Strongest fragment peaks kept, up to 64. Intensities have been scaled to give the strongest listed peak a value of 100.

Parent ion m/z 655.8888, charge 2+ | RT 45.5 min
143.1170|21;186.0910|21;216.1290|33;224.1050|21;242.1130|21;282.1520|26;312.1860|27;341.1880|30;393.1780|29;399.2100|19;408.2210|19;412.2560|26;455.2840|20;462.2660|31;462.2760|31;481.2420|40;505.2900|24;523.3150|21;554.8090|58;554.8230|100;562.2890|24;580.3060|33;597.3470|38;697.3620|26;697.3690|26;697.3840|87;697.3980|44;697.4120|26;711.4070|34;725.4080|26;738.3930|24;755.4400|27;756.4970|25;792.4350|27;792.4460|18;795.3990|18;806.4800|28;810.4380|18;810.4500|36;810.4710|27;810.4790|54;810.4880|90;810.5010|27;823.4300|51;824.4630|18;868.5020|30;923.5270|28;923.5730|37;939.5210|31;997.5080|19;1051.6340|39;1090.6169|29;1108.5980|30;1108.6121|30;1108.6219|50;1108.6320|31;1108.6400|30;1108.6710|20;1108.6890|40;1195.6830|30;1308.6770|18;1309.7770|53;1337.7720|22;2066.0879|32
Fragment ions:
341.1880	b(4)
697.3840	b(8)
810.4710	b(9)
923.5730	b(10)
1051.6340	b(11)
1108.6400	b(12)
597.3470	y(6)-NH3
580.3060	b(7)-H2O
792.4460	b(9)-H2O
1090.6169	b(12)-H2O
Best candidate: VPGSVASVLLQGLA
Confidence in the match: fairly confident, 90%
Could also be: none in contention
Error: +1.9 ppm; Explained intensity: 18%; Bond coverage: 6 of 13; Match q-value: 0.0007; Protein match: Zinc transporter ZIP3 (SLC39A3, Q9BRY0); Species: Homo sapiens; Observed mass: 1309.763 Da

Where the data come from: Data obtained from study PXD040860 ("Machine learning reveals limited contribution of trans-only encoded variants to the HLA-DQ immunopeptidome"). Biological source: Homo sapiens. Recorded for this sample: run type: fraction series; strain: IHW09013; material: HLA-homozygous B lymphoblastoid cells; medium: RPMI with 15% fetal bovine serum and sodium pyruvate; extract: HLA-DQ-bound peptides (SPVL3 antibody affinity eluate); fraction: RP-HPLC fraction 27. The peptides under study were measured in the absence of a protease digestion step. Measured on TripleTOF 5600.